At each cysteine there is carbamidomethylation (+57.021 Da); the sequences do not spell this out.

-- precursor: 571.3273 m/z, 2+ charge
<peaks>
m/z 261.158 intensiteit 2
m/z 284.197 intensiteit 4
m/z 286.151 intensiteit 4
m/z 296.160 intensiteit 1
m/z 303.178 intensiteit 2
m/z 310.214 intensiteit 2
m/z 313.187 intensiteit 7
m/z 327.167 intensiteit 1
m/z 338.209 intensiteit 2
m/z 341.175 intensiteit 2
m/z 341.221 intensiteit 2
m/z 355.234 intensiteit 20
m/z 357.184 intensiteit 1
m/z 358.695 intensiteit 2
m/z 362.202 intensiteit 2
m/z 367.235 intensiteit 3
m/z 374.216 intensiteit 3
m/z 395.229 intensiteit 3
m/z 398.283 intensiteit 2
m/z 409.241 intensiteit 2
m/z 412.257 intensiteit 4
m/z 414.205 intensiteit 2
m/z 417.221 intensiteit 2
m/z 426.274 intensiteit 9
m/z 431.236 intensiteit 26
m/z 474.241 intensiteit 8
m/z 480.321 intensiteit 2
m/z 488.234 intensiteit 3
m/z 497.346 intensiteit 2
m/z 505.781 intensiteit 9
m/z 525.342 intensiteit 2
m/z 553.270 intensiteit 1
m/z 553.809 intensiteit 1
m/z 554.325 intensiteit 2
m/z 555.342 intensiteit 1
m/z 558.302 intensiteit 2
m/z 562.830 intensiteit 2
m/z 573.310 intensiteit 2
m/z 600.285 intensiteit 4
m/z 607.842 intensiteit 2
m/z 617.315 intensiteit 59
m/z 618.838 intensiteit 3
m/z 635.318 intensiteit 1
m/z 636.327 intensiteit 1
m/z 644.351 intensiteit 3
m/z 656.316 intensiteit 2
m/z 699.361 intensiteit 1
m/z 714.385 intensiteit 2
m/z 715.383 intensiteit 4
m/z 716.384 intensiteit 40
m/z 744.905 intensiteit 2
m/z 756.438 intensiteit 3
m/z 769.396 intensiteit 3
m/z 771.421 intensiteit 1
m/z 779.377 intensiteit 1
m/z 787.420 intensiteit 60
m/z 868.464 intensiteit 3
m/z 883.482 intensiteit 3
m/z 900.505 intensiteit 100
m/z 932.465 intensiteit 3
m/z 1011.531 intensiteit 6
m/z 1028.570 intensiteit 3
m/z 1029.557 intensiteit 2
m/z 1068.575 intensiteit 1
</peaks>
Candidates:
  LQLAVWGAQR, firm, 99%
Mods: none
Theoretical neutral mass: 1140.6404 Da
Explained intensity: 80%
Backbone bonds with an ion: 8 of 9
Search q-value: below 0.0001
Organism: Myxococcus xanthus
Order not fixed by the main ion series: Q9-R10
Assigned peaks:
<peaks>
m/z 261.158 intensiteit 2 (?)
m/z 284.197 intensiteit 4 (int(LAV))
m/z 286.151 intensiteit 4 (y2-NH3)
m/z 296.160 intensiteit 1 (?)
m/z 303.178 intensiteit 2 (y2)
m/z 310.214 intensiteit 2 (?)
m/z 313.187 intensiteit 7 (int(QLA))
m/z 327.167 intensiteit 1 (?)
m/z 338.209 intensiteit 2 (b3-NH3)
m/z 341.175 intensiteit 2 (?)
m/z 341.221 intensiteit 2 (?)
m/z 355.234 intensiteit 20 (b3)
m/z 357.184 intensiteit 1 (y3-NH3)
m/z 358.695 intensiteit 2 (y6^2)
m/z 362.202 intensiteit 2 (?)
m/z 367.235 intensiteit 3 (?)
m/z 374.216 intensiteit 3 (y3)
m/z 395.229 intensiteit 3 (?)
m/z 398.283 intensiteit 2 (?)
m/z 409.241 intensiteit 2 (b4-NH3)
m/z 412.257 intensiteit 4 (int(QLAV))
m/z 414.205 intensiteit 2 (y4-NH3)
m/z 417.221 intensiteit 2 (?)
m/z 426.274 intensiteit 9 (b4)
m/z 431.236 intensiteit 26 (y4)
m/z 474.241 intensiteit 8 (?)
m/z 480.321 intensiteit 2 (?)
m/z 488.234 intensiteit 3 (?)
m/z 497.346 intensiteit 2 (a5)
m/z 505.781 intensiteit 9 (?)
m/z 525.342 intensiteit 2 (b5)
m/z 553.270 intensiteit 1 (?)
m/z 553.809 intensiteit 1 (?)
m/z 554.325 intensiteit 2 (?)
m/z 555.342 intensiteit 1 (?)
m/z 558.302 intensiteit 2 (?)
m/z 562.830 intensiteit 2 (?)
m/z 573.310 intensiteit 2 (?)
m/z 600.285 intensiteit 4 (y5-NH3)
m/z 607.842 intensiteit 2 (?)
m/z 617.315 intensiteit 59 (y5)
m/z 618.838 intensiteit 3 (?)
m/z 635.318 intensiteit 1 (?)
m/z 636.327 intensiteit 1 (?)
m/z 644.351 intensiteit 3 (?)
m/z 656.316 intensiteit 2 (?)
m/z 699.361 intensiteit 1 (y6-NH3)
m/z 714.385 intensiteit 2 (?)
m/z 715.383 intensiteit 4 (?)
m/z 716.384 intensiteit 40 (y6)
m/z 744.905 intensiteit 2 (?)
m/z 756.438 intensiteit 3 (?)
m/z 769.396 intensiteit 3 (?)
m/z 771.421 intensiteit 1 (?)
m/z 779.377 intensiteit 1 (?)
m/z 787.420 intensiteit 60 (y7)
m/z 868.464 intensiteit 3 (?)
m/z 883.482 intensiteit 3 (y8-NH3)
m/z 900.505 intensiteit 100 (y8)
m/z 932.465 intensiteit 3 (?)
m/z 1011.531 intensiteit 6 (y9-NH3)
m/z 1028.570 intensiteit 3 (y9)
m/z 1029.557 intensiteit 2 (?)
m/z 1068.575 intensiteit 1 (?)
</peaks>
Another precursor seems to contribute: SGVTVTVQDIAAVGGGGAR, charge 3, m/z 572.31; its peaks: 417.221 [y5], 474.241 [y6], 573.310 [y7], 644.351 [y8], 715.383 [y9]

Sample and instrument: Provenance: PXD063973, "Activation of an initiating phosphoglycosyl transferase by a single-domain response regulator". The sample was obtained from Myxococcus xanthus DK 1622. The sample: strain: DK1622 background; material: cells. Digestion protease: trypsin. The fragmentation method was HCD, and the measurements were made on Orbitrap Exploris 480.